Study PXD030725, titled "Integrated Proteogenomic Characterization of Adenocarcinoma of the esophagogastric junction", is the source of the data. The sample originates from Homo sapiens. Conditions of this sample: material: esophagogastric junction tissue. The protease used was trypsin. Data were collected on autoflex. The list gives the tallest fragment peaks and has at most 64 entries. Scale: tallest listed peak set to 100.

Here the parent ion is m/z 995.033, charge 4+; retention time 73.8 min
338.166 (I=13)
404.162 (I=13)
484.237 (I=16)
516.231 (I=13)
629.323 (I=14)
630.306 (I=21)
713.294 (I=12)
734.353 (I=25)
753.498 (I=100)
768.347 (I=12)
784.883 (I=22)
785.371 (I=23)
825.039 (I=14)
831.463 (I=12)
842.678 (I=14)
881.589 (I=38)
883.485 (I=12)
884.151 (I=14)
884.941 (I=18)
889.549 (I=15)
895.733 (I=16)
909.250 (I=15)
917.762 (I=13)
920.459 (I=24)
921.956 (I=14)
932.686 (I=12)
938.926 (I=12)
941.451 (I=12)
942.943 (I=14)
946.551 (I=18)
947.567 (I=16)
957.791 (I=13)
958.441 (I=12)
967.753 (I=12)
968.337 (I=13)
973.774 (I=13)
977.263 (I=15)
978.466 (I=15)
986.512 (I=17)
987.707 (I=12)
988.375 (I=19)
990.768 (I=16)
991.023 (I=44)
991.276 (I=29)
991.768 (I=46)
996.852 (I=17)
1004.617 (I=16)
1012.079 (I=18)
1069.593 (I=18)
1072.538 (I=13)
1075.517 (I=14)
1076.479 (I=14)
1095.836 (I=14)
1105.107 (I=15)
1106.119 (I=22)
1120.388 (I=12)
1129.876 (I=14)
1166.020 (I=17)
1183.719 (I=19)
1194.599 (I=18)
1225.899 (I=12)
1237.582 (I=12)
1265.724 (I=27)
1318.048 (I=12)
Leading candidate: LSAETINHHQQAHTSLADMDEPQTLTLLKPVLGVLR, very likely
Chemical formula: C173H286N50O55S | Species: Homo sapiens | Measured neutral mass: 3976.103 Da
Annotated peaks:
338.166 (I=13) = ?
404.162 (I=13) = ?
484.237 (I=16) = b5-H2O
516.231 (I=13) = ?
629.323 (I=14) = ?
630.306 (I=21) = b11^2
713.294 (I=12) = ?
734.353 (I=25) = b13^2
753.498 (I=100) = y7
768.347 (I=12) = ?
784.883 (I=22) = b14^2
785.371 (I=23) = ?
825.039 (I=14) = ?
831.463 (I=12) = ?
842.678 (I=14) = ?
881.589 (I=38) = y8
883.485 (I=12) = ?
884.151 (I=14) = ?
884.941 (I=18) = b16^2
889.549 (I=15) = ?
895.733 (I=16) = ?
909.250 (I=15) = ?
917.762 (I=13) = ?
920.459 (I=24) = b17^2
921.956 (I=14) = ?
932.686 (I=12) = ?
938.926 (I=12) = ?
941.451 (I=12) = ?
942.943 (I=14) = ?
946.551 (I=18) = y17^2
947.567 (I=16) = ?
957.791 (I=13) = ?
958.441 (I=12) = ?
967.753 (I=12) = ?
968.337 (I=13) = ?
973.774 (I=13) = ?
977.263 (I=15) = ?
978.466 (I=15) = ?
986.512 (I=17) = ?
987.707 (I=12) = ?
988.375 (I=19) = ?
990.768 (I=16) = precursor-NH3^4
991.023 (I=44) = precursor-NH3^4 M+1
991.276 (I=29) = precursor-NH3^4 M+2
991.768 (I=46) = ?
996.852 (I=17) = ?
1004.617 (I=16) = ?
1012.079 (I=18) = y18^2
1069.593 (I=18) = y19^2
1072.538 (I=13) = ?
1075.517 (I=14) = b29^3
1076.479 (I=14) = ?
1095.836 (I=14) = ?
1105.107 (I=15) = y20^2
1106.119 (I=22) = ?
1120.388 (I=12) = ?
1129.876 (I=14) = ?
1166.020 (I=17) = ?
1183.719 (I=19) = ?
1194.599 (I=18) = ?
1225.899 (I=12) = ?
1237.582 (I=12) = ?
1265.724 (I=27) = ?
1318.048 (I=12) = ?